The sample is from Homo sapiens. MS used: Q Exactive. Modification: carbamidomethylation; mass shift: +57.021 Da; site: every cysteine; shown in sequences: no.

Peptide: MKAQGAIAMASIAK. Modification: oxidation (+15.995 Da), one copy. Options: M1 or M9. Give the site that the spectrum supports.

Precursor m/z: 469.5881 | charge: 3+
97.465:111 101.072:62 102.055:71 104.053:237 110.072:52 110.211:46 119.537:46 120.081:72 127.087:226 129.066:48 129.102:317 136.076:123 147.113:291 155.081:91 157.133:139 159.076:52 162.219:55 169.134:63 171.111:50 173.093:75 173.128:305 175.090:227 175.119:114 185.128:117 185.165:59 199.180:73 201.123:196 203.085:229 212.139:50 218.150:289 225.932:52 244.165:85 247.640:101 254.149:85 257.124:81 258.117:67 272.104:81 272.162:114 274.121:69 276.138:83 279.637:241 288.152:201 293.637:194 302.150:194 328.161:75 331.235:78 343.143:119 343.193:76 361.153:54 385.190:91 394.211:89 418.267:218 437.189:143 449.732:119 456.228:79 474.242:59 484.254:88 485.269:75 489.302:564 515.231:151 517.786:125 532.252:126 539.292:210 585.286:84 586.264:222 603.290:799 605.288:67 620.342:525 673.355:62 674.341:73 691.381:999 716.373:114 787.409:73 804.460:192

The location is M1: M[Oxidation]KAQGAIAMASIAK. The modification must be on M1, not on M9, to fit b6 at 603.290, y6 at 620.342 and y7 at 691.381.

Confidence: near certain, 99%
Ions assigned:
  691.381 y7
  603.290 b6
  489.302 y5
  620.342 y6
  129.102 y1-H2O
  147.113 y1
  218.150 y2
  104.053 imm(M)
  203.085 internal AM
  175.090 internal AM-CO
  586.264 b6-NH3
  418.267 y4
  539.292 b6-CH4SO
  201.123 y2-NH3
  302.150 b6++
  293.637 b6-NH3++
  804.460 y8
  515.231 b5-NH3
  157.133 internal AI-CO
  532.252 b5
  185.128 internal AI
  716.373 b7
  272.162 internal ASI
  394.211 b8++
  254.149 internal ASI-H2O
  585.286 b6-H2O
  276.138 b2
  257.124 internal AQG
  331.235 y3
  343.193 internal ASIA
  328.161 internal AQGA
  787.409 b8
  274.121 internal AMA
  101.072 imm(Q)
  361.153 internal AMAS
  159.076 internal AS
  212.139 b2-CH4SO
  129.066 internal GA